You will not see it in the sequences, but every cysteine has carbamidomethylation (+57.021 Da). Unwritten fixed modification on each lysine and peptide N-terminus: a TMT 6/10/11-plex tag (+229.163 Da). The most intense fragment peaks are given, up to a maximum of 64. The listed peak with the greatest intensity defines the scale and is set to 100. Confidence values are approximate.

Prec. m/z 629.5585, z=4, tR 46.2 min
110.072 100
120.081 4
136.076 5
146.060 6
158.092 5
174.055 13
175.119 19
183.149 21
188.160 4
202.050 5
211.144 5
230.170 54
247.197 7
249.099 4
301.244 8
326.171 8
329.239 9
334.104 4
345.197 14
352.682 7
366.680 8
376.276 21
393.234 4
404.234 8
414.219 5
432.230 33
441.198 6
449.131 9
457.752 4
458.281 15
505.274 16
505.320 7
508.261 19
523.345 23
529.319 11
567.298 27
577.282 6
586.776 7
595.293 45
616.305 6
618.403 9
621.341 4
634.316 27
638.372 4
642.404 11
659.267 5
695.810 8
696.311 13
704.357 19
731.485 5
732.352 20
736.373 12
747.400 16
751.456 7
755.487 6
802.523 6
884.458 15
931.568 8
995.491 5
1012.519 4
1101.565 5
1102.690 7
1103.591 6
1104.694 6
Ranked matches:
1) DSYHPLDDW[+31.9898]IQHIETTQR [probable, 90%]
Molecular formula: C107[13C]4H164N29[15N]O37; Calculated mass: 2514.1978 Da; Share of listed intensity explained: 67%; Bond coverage: 12 of 17; Taxon: Mus musculus; Order not shown by the fragments: P5-D8, T15-Q17
Peak annotations:
110.072 100 Imm-H
120.081 4 none
136.076 5 Imm-Y
146.060 6 none
158.092 5 y1-NH3+
174.055 13 none
175.119 19 y1+
183.149 21 internal PL-CO
188.160 4 none
202.050 5 none
211.144 5 internal PL
230.170 54 intact tag
247.197 7 none
249.099 4 none
301.244 8 none
326.171 8 internal PLD
329.239 9 none
334.104 4 internal DW[+31.9898]
345.197 14 b1+
352.682 7 none
366.680 8 b4++
376.276 21 none
393.234 4 none
404.234 8 a2+
414.219 5 b2-H2O+
432.230 33 b2+
441.198 6 internal PLDD
449.131 9 internal DDW[+31.9898]
457.752 4 none
458.281 15 none
505.274 16 y4+
505.320 7 none
508.261 19 none
523.345 23 none
529.319 11 none
567.298 27 a3+
577.282 6 b3-H2O+
586.776 7 b8++
595.293 45 b3+
616.305 6 y5-H2O+
618.403 9 none
621.341 4 none
634.316 27 y5+
638.372 4 none
642.404 11 none
659.267 5 internal PLDDW[+31.9898]
695.810 8 b9++
696.311 13 b9++ 13C
704.357 19 a4+
731.485 5 none
732.352 20 b4+
736.373 12 none
747.400 16 y6+
751.456 7 none
755.487 6 none
802.523 6 none
884.458 15 y7+
931.568 8 none
995.491 5 y8-NH3+
1012.519 4 y8+
1101.565 5 none
1102.690 7 none
1103.591 6 none
1104.694 6 none

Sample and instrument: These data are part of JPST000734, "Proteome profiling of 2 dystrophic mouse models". In terms of species, the sample is from Mus musculus. The sample: strain: C57BL/6 background; material: tibialis anterior muscle; health: mixed: healthy and Duchenne muscular dystrophy models; time: 80 weeks of age; multiplexed genotypes: wild type, mdx, mdx52 (3 mice each); fraction: IEF fraction 48. Digest: trypsin. Run on Q Exactive, fragmented with HCD.